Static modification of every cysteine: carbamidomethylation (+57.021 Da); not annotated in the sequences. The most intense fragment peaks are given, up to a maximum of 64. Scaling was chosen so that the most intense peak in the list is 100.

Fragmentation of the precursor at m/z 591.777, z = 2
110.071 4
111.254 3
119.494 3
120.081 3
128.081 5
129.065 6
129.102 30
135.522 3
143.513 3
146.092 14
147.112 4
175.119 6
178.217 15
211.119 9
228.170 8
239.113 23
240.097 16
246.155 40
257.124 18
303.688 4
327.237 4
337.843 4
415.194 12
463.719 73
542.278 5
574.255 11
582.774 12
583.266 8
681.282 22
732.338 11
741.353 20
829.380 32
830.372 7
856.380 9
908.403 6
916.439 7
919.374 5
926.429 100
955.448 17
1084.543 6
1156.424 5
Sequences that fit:
  QQPPGNEADAR (very high, 99%)
Modifications: none
Formula: C47H75N17O19
Explained intensity: 57%
From protein: GPI ethanolamine phosphate transferase 3, catalytic subunit (PIGO, Q8TEQ8)
Matched peaks: y1+ at 175.12; b2-H2O+ at 239.11; b2-NH3+ at 240.10; y2+ at 246.16; b2+ at 257.12; y8++ at 415.19; y9++ at 463.72; prec-H2O++ at 582.77; prec-NH3++ at 583.27; y8+ at 829.38; y9+ at 926.43

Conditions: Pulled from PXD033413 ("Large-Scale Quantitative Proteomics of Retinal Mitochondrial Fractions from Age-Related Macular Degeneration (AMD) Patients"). Organism(s): Homo sapiens. The protease used was trypsin. Which instrument? Orbitrap Fusion Lumos.